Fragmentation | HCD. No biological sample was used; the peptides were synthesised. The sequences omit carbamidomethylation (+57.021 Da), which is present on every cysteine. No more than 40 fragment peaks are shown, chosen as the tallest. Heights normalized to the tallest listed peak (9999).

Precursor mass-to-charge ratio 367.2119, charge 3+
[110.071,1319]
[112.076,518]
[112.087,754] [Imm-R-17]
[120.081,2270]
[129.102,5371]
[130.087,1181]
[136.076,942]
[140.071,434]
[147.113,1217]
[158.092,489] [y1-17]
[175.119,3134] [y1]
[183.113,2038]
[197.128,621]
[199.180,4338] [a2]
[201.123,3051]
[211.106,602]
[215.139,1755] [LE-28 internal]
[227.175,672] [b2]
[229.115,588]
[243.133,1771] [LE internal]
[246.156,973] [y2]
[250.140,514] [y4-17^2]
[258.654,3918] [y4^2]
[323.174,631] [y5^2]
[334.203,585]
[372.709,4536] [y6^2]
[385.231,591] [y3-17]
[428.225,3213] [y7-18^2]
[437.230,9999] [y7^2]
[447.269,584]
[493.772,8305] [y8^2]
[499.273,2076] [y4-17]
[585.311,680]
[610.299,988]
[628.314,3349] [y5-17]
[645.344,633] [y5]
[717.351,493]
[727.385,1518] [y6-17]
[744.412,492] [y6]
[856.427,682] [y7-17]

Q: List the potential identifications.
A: LLEVENRAR
Probability correct: 0.99

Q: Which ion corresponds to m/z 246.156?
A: m/z 246.156, ion y2, the last 2 residues (AR), charge 1+.

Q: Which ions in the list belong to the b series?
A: b2.

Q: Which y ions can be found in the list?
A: y1, y2, y4, y5, y6, y7 and y8.

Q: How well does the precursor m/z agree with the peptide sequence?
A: Using the theoretical m/z of 367.2121, one obtains an error of -0.6 ppm.